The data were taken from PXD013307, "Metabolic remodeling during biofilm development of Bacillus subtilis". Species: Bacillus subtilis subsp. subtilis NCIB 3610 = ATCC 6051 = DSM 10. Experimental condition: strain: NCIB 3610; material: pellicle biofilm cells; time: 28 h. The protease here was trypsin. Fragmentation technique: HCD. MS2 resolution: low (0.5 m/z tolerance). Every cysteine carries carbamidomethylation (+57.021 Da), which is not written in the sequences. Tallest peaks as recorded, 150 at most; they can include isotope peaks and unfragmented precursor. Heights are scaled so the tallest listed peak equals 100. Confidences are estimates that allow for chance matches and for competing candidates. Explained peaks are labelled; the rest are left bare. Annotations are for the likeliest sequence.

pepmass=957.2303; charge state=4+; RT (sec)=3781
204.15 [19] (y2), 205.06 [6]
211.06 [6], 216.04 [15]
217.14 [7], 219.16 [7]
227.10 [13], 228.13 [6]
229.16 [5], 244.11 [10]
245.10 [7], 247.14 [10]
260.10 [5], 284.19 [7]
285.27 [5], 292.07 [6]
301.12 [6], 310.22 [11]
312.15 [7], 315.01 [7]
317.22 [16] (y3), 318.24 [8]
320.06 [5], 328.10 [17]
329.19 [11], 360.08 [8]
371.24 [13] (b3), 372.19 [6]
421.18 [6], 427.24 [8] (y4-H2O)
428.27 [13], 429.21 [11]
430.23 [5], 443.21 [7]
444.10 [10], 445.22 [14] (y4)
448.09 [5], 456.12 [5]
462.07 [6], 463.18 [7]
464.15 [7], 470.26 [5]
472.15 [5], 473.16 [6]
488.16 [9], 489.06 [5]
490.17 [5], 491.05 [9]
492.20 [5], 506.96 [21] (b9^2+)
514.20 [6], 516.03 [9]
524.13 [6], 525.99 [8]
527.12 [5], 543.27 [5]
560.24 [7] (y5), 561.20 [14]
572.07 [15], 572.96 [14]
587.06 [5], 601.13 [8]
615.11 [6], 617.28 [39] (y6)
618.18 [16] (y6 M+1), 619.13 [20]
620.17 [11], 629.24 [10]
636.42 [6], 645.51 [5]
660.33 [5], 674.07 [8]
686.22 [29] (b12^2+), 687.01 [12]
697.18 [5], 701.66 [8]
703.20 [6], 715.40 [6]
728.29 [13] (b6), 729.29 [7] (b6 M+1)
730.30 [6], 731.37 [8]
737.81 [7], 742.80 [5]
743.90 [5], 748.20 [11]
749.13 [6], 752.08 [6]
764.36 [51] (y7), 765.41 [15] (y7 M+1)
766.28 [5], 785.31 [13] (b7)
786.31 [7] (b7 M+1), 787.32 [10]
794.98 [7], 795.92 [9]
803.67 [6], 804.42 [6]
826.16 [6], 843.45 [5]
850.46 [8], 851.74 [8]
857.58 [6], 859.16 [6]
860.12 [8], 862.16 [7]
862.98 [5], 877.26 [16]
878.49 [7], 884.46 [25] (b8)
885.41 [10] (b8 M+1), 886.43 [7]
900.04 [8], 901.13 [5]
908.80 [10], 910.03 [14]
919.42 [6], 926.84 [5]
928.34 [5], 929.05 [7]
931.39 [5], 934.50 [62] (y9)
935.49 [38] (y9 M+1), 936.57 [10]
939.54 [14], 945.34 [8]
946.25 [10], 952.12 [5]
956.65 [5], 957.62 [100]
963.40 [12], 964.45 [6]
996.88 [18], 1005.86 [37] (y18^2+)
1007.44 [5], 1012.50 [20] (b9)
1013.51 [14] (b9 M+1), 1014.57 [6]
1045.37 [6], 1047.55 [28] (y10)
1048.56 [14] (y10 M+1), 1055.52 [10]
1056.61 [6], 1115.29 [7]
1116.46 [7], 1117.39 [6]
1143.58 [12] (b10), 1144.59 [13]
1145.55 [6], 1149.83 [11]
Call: VDRPFLGVQMIDMSQVPETYQENTLGLFGDQLGK [almost certain, 99%]
Modified residues: none
Error: +4.4 ppm
Intensity explained: 34%
Backbone bonds with an ion: 16 of 33
From protein: Serine protease Do-like HtrB (htrB, Q9R9I1)
Location: 347-380
Observed mass: 3824.892 Da